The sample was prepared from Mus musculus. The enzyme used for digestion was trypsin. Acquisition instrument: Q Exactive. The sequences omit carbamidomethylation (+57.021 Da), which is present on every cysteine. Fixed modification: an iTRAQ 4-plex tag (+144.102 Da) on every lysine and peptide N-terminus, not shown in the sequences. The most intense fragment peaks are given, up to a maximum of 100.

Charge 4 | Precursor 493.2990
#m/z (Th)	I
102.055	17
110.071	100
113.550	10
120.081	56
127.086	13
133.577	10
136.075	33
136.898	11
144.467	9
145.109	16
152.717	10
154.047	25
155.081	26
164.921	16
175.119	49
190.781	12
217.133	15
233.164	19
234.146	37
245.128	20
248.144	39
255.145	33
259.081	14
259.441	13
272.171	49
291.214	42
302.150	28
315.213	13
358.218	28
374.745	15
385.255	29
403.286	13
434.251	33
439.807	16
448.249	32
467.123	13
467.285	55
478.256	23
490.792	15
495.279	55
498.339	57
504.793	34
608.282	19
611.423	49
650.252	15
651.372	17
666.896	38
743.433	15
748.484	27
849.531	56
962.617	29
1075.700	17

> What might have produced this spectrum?
  VNHVGPFLLTHLLLPR (very strong, 99%)

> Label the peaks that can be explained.
immonium H	110.071
y4	498.339
immonium F	120.081
y7	849.531
b3	495.279
a3	467.285
y5	611.423
y1	175.119
y2	272.171
b3(2+)	248.144
b8(2+)	504.793
y2-NH3	255.145
b7(2+)	448.249
y3	385.255
y8	962.617
b2	358.218
internal-GPF	302.150
y6	748.484
internal-GP	155.081
b3-NH3	478.256
internal-PF	245.128
b5	651.372
y9	1075.700
cleaved tag	145.109
internal-PF-CO	217.133
y6(2+)	374.745
internal-GP-CO	127.086

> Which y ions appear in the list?
y1, y2, y3, y4, y5, y6, y7, y8 and y9.

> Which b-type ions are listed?
b2, b3, b5, b7 and b8.

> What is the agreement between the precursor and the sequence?
Theoretical m/z 493.3010; mass error -4.0 ppm.